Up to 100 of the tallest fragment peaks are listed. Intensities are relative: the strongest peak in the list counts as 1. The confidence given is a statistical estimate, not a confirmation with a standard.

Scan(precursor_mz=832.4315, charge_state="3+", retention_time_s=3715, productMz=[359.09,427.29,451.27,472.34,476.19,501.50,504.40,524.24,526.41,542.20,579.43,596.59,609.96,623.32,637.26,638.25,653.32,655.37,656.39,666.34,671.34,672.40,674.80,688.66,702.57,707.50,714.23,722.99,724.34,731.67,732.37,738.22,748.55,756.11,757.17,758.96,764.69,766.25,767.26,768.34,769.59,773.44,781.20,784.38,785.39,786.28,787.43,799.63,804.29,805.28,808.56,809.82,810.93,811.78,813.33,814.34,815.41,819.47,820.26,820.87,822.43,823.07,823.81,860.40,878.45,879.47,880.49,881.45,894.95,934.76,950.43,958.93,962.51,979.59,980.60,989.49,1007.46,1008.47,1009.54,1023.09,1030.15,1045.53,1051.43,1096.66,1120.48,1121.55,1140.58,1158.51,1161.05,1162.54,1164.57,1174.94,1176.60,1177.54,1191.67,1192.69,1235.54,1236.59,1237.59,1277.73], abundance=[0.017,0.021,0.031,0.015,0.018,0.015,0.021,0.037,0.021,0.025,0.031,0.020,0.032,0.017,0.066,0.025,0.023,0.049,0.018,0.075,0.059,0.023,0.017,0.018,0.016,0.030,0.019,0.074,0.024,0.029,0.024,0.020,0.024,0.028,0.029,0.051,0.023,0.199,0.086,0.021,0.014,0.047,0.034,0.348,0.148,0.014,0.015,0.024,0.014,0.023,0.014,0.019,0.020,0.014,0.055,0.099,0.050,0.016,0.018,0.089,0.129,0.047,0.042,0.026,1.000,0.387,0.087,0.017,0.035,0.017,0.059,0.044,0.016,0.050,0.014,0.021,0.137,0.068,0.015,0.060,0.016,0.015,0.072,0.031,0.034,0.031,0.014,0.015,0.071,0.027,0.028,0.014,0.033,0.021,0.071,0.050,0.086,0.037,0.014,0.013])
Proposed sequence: QLM(ox)GIHGLIPAAIITQDQQM(ox)ER
Estimated probability: 99%
Mods: oxidation on M3 and oxidation on M20 | Precursor error: +2.2 ppm | Matched intensity: 12% | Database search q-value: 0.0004 | Measured neutral mass: 2494.273 Da | Residues the ladder does not order: Q1-I9, P10-A12, D17-Q19, E21-R22
Annotation:
451.27: y3
822.43: y6
950.43: y7
1051.43: y8
1164.57: y9
758.96: y13++
979.59: b9
609.96: b12++
722.99: b14++
773.44: b15++
1023.09: b19++
1096.66: b20++
980.60: b9 isotope

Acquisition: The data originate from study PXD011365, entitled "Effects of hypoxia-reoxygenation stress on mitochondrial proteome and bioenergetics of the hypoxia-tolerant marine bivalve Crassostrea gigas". Species sampled: Magallana gigas. Experimental condition: material: gill mitochondria. Enzyme used for proteolysis: trypsin. Fragmentation = CID. Fragment tolerance: 0.5 m/z.